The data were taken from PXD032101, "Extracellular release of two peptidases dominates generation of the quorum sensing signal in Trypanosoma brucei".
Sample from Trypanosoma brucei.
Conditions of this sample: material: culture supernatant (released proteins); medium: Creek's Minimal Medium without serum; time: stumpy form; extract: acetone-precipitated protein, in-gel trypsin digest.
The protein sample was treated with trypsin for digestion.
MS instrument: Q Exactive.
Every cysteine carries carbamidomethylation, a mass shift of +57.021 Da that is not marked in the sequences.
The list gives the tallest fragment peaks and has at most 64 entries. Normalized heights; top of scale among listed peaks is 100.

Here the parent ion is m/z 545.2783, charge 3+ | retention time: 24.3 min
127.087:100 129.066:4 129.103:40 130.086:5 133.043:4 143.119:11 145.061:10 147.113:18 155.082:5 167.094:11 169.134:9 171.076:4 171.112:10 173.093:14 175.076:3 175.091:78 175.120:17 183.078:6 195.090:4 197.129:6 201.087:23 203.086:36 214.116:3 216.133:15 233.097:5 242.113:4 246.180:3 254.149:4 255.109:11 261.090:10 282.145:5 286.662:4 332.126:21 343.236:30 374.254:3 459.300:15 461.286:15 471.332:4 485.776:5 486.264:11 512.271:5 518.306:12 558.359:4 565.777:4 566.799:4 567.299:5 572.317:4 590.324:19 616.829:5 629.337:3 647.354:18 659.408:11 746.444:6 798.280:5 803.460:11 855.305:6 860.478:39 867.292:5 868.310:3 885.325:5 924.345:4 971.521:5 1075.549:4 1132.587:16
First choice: AMEAVGSQGGSTSKPVK
Probability correct: 0.99
Other possibilities: n/a
Modifications: none
Molecular formula: C67H116N20O25S
Monoisotopic mass: 1632.8141 Da
Precursor error: -0.6 ppm
Intensity explained: 45%
Backbone bonds with an ion: 12 of 16
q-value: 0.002
Protein's organism: Trypanosoma brucei
Measured neutral mass: 1632.813 Da
Marked peaks: y1-H2O at 129.103, y1-NH3 at 130.086, y1 at 147.113, a2 at 175.091, b2 at 203.086, y2 at 246.180, b3 at 332.126, y3 at 343.236, y4 at 471.332, y10-H2O++ at 485.776, y10-NH3++ at 486.264, y5 at 558.359, y12++ at 566.799, y12++ 13C at 567.299, y6 at 659.408, y7 at 746.444, y8 at 803.460, y9 at 860.478, y10-NH3 at 971.521, y12 at 1132.587